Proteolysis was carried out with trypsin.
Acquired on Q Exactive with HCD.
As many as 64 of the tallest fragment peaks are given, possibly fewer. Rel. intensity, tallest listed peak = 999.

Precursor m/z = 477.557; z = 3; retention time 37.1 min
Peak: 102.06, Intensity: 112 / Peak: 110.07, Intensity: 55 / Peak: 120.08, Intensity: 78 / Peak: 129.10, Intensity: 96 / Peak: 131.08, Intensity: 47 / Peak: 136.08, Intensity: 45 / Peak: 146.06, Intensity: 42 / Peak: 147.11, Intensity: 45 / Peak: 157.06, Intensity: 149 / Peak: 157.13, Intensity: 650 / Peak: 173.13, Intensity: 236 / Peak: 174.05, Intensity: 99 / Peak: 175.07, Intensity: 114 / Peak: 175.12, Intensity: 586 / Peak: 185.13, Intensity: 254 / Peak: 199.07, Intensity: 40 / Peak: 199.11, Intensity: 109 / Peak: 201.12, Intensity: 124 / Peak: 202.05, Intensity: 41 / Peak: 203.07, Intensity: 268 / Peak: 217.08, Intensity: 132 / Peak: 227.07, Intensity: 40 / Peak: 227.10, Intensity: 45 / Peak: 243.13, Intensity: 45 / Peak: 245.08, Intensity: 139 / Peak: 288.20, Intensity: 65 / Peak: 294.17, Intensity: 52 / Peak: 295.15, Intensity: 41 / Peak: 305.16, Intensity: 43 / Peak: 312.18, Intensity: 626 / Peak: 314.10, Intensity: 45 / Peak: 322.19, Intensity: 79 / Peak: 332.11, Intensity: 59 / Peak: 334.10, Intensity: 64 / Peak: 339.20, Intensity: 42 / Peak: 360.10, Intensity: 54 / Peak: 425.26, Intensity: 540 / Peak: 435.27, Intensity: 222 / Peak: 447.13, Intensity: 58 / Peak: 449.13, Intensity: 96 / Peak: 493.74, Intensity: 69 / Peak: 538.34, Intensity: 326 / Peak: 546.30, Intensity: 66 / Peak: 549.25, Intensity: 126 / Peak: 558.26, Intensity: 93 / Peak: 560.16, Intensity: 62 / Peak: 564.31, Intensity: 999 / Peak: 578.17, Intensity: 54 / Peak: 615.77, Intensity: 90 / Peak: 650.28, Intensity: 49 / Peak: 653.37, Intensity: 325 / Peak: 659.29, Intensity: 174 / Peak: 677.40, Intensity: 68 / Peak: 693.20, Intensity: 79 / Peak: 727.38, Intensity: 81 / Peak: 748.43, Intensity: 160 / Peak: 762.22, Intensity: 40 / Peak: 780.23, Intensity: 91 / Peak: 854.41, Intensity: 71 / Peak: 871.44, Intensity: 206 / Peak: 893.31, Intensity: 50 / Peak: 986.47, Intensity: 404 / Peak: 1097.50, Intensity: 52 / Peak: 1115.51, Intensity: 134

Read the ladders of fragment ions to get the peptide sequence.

Precursor: m/z 477.557; charge: 3+; neutral mass: 1429.649 Da.

y series, C-terminal residue first, counted from water plus a proton (19.018):
y1 175.12: +156.10 = R
y2 312.18: +137.06 = H
y3 425.26: +113.08 = L/I
y4 538.34: +113.08 = L/I
y5 653.37: +115.03 = D
y? 871.44: +218.07 = possibly A + M(+15.99), or M + S
y? 986.47: +115.03 = D
y? 1115.51: +129.04 = E
Subtract the last y ion from the whole peptide (MH+): 315.15 = residues not identified by this step

The b-ion series, read from the N-terminus, with a start of 1.007 (one proton):
b2 201.12: +200.11 = possibly L/I + S, or T + V
b? 893.31: +692.19 = residues not identified by this step

Across the two ladders, b 201.12 to the complement of y 1115.51: 115.03 = D

Reading, N- to C-terminus: {200.11}DED{218.07}DLLHR (unresolved stretches are given as masses). Leu and Ile weigh the same, so both are written L.

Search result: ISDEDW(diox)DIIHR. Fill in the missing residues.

200.11 = IS (calculated 200.116)
218.07 = W(diox) (calculated 218.069)
Total: 1429.647 Da calculated, 1429.649 Da from the precursor.

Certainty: highly likely
Ions assigned: 102.06 imm E, 110.07 imm H, 173.13 a2, 175.07 internal SD-CO, 175.12 y1, 201.12 b2, 203.07 internal SD, 217.08 internal DE-CO, 227.07 internal DE-H2O, 245.08 internal DE, 294.17 y2-H2O, 295.15 y2-NH3, 312.18 y2, 314.10 internal SDE-H2O, 332.11 internal SDE, 334.10 internal DW(diox), 360.10 internal DED, 425.26 y3, 447.13 internal SDED, 449.13 internal DW(diox)D, 493.74 y7(2+), 538.34 y4, 549.25 y8-H2O(2+), 558.26 y8(2+), 578.17 internal DEDW(diox), 615.77 y9(2+), 650.28 y10-H2O(2+), 653.37 y5, 659.29 y10(2+), 854.41 y6-NH3, 871.44 y6, 893.31 b7, 986.47 y7, 1097.50 y8-H2O, 1115.51 y8